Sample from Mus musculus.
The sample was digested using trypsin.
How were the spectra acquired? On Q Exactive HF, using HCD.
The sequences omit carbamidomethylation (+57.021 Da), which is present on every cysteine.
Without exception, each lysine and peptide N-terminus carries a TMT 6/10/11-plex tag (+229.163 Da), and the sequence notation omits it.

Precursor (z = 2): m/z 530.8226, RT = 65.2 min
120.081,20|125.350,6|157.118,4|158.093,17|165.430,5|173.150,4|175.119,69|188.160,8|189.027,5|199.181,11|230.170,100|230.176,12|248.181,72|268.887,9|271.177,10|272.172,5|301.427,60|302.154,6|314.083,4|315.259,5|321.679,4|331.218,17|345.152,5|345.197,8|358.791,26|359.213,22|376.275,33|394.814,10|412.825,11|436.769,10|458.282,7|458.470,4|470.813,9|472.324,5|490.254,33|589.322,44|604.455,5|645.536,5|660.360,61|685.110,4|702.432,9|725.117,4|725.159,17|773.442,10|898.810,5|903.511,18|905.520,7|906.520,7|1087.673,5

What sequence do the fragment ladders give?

The 2+ precursor at m/z 530.8226 corresponds to a neutral mass of 1059.631 Da.

Start at 19.018 (water plus a proton) and follow the y series from the C-terminus:
y1 175.119: +156.101 = R
y? 472.324: +297.205 = residues left unassigned
y? 702.432: +230.108 = a gap consistent with E + T, or M + V
Subtract the last y ion from the whole peptide (MH+): 358.21 = E with the terminal +229.16

b series from the N-terminal end, starting value H+ (1.007):
b1 359.213: +358.206 = E with the terminal +229.16
b2 490.254: +131.041 = M
b3 589.322: +99.068 = V
b4 660.360: +71.038 = A
b5 773.442: +113.082 = L/I
MH+ - H2O - last b ion: 269.19 = a gap consistent with L/I + R

Given the precursor mass, the b ion at 773.442 and the y ion at 175.119 break bonds that are 113.08 apart: L/I

Answer: the peptide is EMVALLR, with calculated mass 1059.631 Da. The ladders do not distinguish L from I.

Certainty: 98%
Matched peaks:
* 158.093 = y1-NH3
* 175.119 = y1
* 230.170 = whole tag
* 271.177 = y2-NH3
* 302.154 = int MVA
* 331.218 = a1
* 359.213 = b1
* 472.324 = y4
* 490.254 = b2
* 589.322 = b3
* 660.360 = b4
* 702.432 = y6
* 773.442 = b5